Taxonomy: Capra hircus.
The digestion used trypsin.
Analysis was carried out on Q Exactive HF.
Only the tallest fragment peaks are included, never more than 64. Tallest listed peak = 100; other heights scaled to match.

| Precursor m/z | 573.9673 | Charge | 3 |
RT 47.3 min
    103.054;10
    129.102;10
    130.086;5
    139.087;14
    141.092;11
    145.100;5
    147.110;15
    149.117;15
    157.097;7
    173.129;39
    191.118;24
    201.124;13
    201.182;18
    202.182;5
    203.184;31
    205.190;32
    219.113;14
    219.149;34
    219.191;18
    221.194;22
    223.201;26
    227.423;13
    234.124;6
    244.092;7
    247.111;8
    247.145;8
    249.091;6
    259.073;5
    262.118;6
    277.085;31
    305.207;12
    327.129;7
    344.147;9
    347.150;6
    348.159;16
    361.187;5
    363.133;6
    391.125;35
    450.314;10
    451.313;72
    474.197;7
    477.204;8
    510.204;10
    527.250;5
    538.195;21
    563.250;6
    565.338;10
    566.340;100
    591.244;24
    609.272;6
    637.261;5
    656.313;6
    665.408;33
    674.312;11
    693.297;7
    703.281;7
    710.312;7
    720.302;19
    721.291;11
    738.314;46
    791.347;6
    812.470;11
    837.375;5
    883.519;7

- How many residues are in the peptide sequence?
  Peptide length = 12 residues.

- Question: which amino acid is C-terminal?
  The residue is lysine (K).

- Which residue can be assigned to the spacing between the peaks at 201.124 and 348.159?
  Peak-to-peak difference 147.035; matches methionine (M) with oxidation, residue mass 147.035.

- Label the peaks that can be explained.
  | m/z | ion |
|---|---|
| 451.313 | y1 |
| 566.340 | y2 |
| 665.408 | y3 |
| 812.470 | y4 |
| 883.519 | y5 |
| 565.338 | y7^2 |
| 201.124 | b2 |
| 348.159 | b3 |
| 477.204 | b4 |
| 591.244 | b5 |
| 738.314 | b6 |
| 837.375 | b7 |
| 527.250 | b5-CH4SO |
| 674.312 | b6-CH4SO |
| 720.302 | b6-H2O |
| 721.291 | b6-NH3 |
| 173.129 | a2 |
| 563.250 | a5 |
| 191.118 | int(AF-CO) |
| 219.113 | int(AF) |
| 219.149 | int(FV-CO) |
| 234.124 | int(NF-CO) |
| 244.092 | int(EN) |
| 247.111 | int(VM[+15.9949]) |
| 247.145 | int(FV) |
| 249.091 | int(M[+15.9949]E-CO) |
| 259.073 | int(M[+15.9949]E-H2O) |
| 262.118 | int(NF) |
| 277.085 | int(M[+15.9949]E) |
| 361.187 | int(NFV) |
| 391.125 | int(M[+15.9949]EN) |
| 538.195 | int(M[+15.9949]ENF) |

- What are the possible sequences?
  #1 TVM[+15.9949]ENFVAFVDK[+304.2054] - 99%

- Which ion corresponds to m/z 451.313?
  m/z: 451.313 | Ion: y1 | Description: the last residue (K), charge 1+

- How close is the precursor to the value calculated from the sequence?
  The theoretical m/z is 573.9691, which gives an error of -3.2 ppm.

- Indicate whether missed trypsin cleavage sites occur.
  It has none.